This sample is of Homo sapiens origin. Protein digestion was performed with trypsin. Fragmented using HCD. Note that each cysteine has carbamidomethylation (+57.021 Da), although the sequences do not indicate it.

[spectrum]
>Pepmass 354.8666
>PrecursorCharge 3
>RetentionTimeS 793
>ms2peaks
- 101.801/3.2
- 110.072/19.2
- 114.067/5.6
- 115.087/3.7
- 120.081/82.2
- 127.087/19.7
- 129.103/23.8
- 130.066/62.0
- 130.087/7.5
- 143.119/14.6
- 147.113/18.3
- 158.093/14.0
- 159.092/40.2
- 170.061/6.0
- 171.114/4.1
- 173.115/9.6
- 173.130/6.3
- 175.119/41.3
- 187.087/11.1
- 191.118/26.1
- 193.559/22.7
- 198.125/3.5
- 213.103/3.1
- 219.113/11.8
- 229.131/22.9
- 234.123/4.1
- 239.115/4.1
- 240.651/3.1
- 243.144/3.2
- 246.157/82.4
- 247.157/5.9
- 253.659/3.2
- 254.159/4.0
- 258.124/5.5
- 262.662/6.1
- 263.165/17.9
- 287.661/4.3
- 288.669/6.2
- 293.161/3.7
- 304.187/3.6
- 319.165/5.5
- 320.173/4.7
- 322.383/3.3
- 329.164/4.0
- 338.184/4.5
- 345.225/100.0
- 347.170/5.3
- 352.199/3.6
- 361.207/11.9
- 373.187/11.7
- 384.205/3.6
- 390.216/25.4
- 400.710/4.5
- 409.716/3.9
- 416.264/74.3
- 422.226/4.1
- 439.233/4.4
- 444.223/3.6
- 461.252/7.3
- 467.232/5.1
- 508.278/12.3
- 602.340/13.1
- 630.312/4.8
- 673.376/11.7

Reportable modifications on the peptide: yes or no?
Yes. The peptide carries the following: carbamylation on the N-terminus.

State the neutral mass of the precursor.
Applying (m/z − 1.00728) × 3 yields 1061.578 Da.

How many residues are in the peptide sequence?
It contains 9 residues.

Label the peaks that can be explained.
y3+ at 345.23, y2+ at 246.16, immonium F at 120.08, y4+ at 416.26, y1+ at 175.12, immonium W at 159.09, b3+ at 390.22, y2-NH3+ at 229.13, int(AV-CO) at 143.12, y1-NH3+ at 158.09, y5+ at 602.34, b3-NH3+ at 373.19, y6+ at 673.38, y3++ at 173.12, b4+ at 461.25, int(AW) at 258.12, b5-NH3+ at 630.31, b7-NH3++ at 400.71, a2+ at 234.12, int(AV) at 171.11, int(AWA) at 329.16, y5-NH3++ at 293.16, b4-NH3+ at 444.22

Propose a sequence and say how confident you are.
(carb)-AFKAWAVAR (confidence 98%)